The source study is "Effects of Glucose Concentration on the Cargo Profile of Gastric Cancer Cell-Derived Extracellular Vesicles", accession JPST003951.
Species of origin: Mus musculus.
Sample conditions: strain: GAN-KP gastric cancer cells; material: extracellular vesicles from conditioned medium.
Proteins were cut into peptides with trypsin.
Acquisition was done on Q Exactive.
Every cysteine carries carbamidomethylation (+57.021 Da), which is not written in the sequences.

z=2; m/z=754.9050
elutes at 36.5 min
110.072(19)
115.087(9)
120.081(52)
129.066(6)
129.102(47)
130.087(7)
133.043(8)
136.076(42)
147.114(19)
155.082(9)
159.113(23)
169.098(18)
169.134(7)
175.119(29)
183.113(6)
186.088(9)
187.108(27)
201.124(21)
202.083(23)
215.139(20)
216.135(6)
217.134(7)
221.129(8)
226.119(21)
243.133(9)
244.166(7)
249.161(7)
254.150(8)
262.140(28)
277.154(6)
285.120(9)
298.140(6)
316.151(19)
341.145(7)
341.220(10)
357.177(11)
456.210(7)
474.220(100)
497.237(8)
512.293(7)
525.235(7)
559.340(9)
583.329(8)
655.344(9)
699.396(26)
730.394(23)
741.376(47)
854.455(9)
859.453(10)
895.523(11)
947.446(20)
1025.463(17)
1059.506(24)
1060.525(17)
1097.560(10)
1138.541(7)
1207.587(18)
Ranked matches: {"IENANLIPAVPDDK": 0.99}
Modified residues: none; Monoisotopic mass: 1507.7882 Da; Share of listed intensity explained: 34%; Bonds covered: 7 of 13; Measured neutral mass: 1507.795 Da; Order not fixed by the main ion series: I1-E2, A4-L6, P8-V10, P11-D12
Matched peaks: y1-H2O = 129.102, y1-NH3 = 130.087, y1 = 147.114, a2 = 215.139, b2 = 243.133, y2 = 262.140, int. NLI = 341.220, b3 = 357.177, y4-H2O = 456.210, y4 = 474.220, b5-NH3 = 525.235, b6 = 655.344, y7 = 741.376, y8 = 854.455